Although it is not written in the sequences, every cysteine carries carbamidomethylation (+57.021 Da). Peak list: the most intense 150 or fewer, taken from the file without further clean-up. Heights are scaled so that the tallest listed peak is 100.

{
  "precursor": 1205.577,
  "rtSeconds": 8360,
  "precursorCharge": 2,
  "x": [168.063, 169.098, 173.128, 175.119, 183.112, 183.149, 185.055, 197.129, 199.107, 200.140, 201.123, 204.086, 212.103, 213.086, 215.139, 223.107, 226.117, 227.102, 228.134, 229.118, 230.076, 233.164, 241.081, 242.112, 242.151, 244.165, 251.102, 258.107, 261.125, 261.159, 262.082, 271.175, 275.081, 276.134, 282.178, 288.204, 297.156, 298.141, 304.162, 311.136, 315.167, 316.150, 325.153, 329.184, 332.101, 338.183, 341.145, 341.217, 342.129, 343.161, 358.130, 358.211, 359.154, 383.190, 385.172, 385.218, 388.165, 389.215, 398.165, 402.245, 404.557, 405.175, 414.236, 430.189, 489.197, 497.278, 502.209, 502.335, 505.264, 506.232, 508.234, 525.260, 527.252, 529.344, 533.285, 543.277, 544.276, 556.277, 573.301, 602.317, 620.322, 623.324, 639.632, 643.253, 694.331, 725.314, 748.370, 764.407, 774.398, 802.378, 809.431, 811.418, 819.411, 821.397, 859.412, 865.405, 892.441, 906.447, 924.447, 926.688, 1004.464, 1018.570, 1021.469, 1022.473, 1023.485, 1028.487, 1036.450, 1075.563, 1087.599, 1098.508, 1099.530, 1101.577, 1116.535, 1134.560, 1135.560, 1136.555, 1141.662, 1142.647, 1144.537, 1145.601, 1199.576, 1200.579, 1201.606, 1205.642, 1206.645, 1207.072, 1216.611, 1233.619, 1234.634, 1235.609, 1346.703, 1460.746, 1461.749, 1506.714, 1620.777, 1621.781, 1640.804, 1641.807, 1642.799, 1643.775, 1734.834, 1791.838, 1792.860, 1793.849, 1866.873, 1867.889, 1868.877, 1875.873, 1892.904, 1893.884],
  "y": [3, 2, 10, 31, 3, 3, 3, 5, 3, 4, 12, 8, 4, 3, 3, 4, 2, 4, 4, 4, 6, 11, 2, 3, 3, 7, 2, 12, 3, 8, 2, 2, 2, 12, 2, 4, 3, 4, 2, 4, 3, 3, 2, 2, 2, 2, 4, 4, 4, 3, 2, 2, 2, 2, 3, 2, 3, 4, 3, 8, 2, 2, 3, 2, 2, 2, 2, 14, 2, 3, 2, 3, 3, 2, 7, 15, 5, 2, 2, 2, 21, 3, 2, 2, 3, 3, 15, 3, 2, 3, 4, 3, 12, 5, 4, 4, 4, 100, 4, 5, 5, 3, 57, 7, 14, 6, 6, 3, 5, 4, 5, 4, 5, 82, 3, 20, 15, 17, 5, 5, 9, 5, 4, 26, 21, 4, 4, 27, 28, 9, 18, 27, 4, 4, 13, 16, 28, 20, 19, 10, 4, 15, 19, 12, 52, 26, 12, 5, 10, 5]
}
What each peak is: y1 at 175.12, internal NL-CO at 200.14, internal ID-CO at 201.12, internal NL at 228.13, internal ID at 229.12, a2 at 233.16, internal QE at 258.11, b2 at 261.16, y2-NH3 at 271.18, internal NC at 275.08, internal FQ at 276.13, y2 at 288.20, internal IDS-H2O at 298.14, internal IDS at 316.15, internal GNC at 332.10, internal QET-H2O at 341.15, internal QET at 359.15, y3-NH3 at 385.22, internal CNL at 388.17, b3 at 389.22, y3 at 402.25, internal FQE at 405.18, internal NCNL at 502.21, y4 at 533.29, y5 at 620.32, y6 at 748.37, y7-NH3 at 802.38, y7 at 819.41, y15-NH3²⁺ at 859.41, y8 at 906.45, y9 at 1021.47, y9 iso1 at 1022.47, y10-H2O at 1116.54, y10 at 1134.56, y10 iso1 at 1135.56, y11-NH3 at 1216.61, y11 at 1233.62, y12 at 1346.70, y13 at 1460.75, y13 iso1 at 1461.75, y14 at 1620.78, y14 iso1 at 1621.78, y15 at 1734.83, y16 at 1791.84, y17-NH3 at 1875.87, y17 at 1892.90
Call: LFQETGNCNLVIDSAQSMNIR, 99%
Modifications: only the fixed ones | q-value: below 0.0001 | Observed mass: 2409.139 Da | Order not fixed by the main ion series: L1-F2

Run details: Species: Schistosoma mansoni. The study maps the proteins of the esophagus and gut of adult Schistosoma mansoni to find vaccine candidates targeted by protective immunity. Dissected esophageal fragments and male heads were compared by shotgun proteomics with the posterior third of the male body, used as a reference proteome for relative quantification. Sample details: material: male head; time: adult, 45 days after mouse infection; sex: male. Protein cleavage by trypsin.